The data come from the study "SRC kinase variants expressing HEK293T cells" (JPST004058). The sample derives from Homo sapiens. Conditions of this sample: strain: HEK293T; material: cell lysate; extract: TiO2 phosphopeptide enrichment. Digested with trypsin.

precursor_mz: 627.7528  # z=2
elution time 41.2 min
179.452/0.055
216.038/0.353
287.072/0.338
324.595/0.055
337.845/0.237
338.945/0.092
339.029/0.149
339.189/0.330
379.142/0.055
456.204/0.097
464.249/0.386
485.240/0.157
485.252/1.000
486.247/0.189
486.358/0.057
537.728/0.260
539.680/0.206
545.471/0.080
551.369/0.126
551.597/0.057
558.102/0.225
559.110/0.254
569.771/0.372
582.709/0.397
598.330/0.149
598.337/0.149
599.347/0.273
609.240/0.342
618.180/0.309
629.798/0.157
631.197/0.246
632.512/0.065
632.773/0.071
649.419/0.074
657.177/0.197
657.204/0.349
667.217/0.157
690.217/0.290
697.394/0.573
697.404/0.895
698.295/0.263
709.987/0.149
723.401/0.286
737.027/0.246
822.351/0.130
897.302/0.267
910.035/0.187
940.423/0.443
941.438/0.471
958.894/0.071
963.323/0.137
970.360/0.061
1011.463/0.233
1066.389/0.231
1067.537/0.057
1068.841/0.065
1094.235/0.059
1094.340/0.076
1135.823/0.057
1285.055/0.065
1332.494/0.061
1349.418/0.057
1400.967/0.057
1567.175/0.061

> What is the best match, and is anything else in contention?
  Y(+79.97)AY(+79.97)VLFYR, confident

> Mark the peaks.
  485.252 y3+
  697.404 y5+
  940.423 y6+
  216.038 a1+
  1011.463 y7+
  558.102 b3+
  657.177 b4+
  598.337 y4+

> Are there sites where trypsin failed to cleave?
There are none.

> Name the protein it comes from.
Ubiquitin carboxyl-terminal hydrolase 19 (USP19, O94966), residues 1205 to 1212.

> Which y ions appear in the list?
y3, y4, y5, y6 and y7.